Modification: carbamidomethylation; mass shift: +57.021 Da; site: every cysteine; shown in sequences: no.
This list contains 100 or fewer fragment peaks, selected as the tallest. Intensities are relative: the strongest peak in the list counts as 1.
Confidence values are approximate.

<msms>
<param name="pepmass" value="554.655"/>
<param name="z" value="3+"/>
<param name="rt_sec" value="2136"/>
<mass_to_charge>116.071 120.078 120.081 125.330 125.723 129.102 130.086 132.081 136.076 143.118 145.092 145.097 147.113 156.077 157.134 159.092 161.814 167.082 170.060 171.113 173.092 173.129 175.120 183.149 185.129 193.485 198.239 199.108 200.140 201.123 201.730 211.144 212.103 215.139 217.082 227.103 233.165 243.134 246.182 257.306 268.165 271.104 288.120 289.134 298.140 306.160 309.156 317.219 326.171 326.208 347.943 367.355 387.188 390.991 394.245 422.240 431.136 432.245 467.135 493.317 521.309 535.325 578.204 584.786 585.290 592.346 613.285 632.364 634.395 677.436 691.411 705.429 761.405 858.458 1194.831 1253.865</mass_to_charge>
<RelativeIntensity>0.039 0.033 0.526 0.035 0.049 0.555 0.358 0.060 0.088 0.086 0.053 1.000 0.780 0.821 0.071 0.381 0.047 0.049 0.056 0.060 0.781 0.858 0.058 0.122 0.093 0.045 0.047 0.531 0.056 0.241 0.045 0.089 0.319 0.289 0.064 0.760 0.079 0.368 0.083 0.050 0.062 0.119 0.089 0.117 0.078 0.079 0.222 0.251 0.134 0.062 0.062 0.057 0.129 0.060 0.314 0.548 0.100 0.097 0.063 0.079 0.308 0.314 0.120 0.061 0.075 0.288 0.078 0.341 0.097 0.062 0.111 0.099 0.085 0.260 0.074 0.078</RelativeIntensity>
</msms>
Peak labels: 147.113 y1 +K; 246.182 y2 +V; 317.219 y3 +A; 432.245 y4 +D; 632.364 y6 +VT; 761.405 y7 +E; 858.458 y8 +P; 211.144 b2 +LP; 422.240 b4 +PN; 535.325 b5 +I; 634.395 b6 +V; 705.429 b7 +A; 129.102 y1-H2O; 130.086 y1-NH3; 183.149 a2; 394.245 a4; 677.436 a7; 268.165 internal AVP; 288.120 internal TDA; 309.156 internal PPN; 326.171 internal VPE; 387.188 internal VTDA; 521.309 internal PPNIV; 592.346 internal PPNIVA; 613.285 internal PEVTDA
Proposed peptide: LPPNIVAVPEVTDAVK (0.99)
Modified residues: none
Matched intensity: 38%
Backbone bonds with an ion: 12 of 15
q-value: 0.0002

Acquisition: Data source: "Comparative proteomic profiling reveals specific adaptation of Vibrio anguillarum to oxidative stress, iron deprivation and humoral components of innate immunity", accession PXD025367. Recorded for this sample: organism: Vibrio anguillarum. Protein cleavage by trypsin. The spectra come from Q Exactive, and fragmentation was by HCD.